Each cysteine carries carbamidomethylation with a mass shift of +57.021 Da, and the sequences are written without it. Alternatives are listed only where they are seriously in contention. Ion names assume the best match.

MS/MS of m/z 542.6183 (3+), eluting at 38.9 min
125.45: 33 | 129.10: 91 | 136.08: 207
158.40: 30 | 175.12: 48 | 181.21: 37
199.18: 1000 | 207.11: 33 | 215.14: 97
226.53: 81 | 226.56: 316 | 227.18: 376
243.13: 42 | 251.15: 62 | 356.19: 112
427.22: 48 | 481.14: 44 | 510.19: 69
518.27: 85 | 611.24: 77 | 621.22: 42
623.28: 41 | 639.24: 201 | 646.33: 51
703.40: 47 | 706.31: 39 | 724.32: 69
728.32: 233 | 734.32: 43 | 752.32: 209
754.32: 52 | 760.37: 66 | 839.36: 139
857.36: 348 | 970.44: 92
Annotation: 136.08 (immonium Y), 175.12 (y1), 518.27 (y5), 646.33 (y6), 760.37 (y7)
Peptide call: GIKFSVAYNQGNTAR (probable, 90%)
Modified residues: none; Elemental formula: C71H112N22O22; Precursor error: +0.6 ppm; Share of listed intensity explained: 10%; Bonds covered: 4 of 14; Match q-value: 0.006; Protein match: Peptide/nickel transport system substrate-binding protein (SAMN02745226_00706, A0A1M7SBG3); Neutral mass: 1624.833 Da; Residues the ladder does not order: G1-Y8, G11-A14

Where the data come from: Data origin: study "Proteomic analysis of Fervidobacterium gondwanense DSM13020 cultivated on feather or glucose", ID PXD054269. The sample originates from Fervidobacterium gondwanense DSM 13020. Digested with trypsin. Measurements were performed with Orbitrap Exploris 480 as the instrument.